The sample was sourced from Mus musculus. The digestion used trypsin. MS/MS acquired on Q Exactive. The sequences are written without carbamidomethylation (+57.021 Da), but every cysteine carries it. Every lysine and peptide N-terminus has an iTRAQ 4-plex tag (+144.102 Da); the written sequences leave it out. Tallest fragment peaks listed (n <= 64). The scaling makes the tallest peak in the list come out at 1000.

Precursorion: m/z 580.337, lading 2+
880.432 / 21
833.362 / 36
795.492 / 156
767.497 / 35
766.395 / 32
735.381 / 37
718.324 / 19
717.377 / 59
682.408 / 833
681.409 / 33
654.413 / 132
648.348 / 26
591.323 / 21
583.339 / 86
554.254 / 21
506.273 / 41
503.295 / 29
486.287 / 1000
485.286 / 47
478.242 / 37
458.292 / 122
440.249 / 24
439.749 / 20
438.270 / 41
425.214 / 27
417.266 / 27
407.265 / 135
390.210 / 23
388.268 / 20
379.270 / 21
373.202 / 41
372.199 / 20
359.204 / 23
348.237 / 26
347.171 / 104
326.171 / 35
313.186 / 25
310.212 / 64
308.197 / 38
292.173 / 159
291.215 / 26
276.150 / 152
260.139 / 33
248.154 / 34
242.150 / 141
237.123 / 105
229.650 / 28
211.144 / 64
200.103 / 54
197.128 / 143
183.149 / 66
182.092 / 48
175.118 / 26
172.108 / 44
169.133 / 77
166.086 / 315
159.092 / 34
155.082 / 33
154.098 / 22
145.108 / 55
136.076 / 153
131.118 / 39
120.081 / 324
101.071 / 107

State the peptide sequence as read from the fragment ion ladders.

Precursor m/z 580.337 at 2+ works out to 1158.659 Da neutral mass.

Start at 1.007 (a proton) and follow the b series from the N-terminus:
b1 276.150: +275.143 = M with the terminal +144.10
b2 373.202: +97.052 = P
b3 486.287: +113.085 = L/I
b4 583.339: +97.052 = P
b5 682.408: +99.069 = V
b6 795.492: +113.084 = L/I
Spacing between the final b ion and MH+ minus water: 346.16 = residues not identified by this step

That gives MPLPVL<gap 346.16>; these steps do not settle the rest. Any L could be I.

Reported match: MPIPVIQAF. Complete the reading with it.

346.16: QAF, 346.164 by calculation
Total: 1158.659 Da calculated, 1158.659 Da from the precursor.

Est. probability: 99%
Identified fragments:
| m/z | ion |
|---|---|
| 486.287 | b3 |
| 682.408 | b5 |
| 120.081 | immonium F |
| 166.086 | y1 |
| 795.492 | b6 |
| 276.150 | b1 |
| 197.128 | internal PV |
| 242.150 | internal IQ |
| 407.265 | internal PIPV |
| 654.413 | a5 |
| 458.292 | a3 |
| 101.071 | immonium Q |
| 237.123 | y2 |
| 347.171 | y3-H2O |
| 583.339 | b4 |
| 169.133 | internal PV-CO |
| 183.149 | internal PI-CO |
| 310.212 | internal IPV |
| 211.144 | internal PI |
| 145.108 | intact tag |
| 200.103 | internal QA |
| 172.108 | internal QA-CO |
| 373.202 | b2 |
| 438.270 | internal PVIQ |
| 308.197 | internal PIP |
| 767.497 | a6 |
| 248.154 | a1 |
| 313.186 | internal IQA |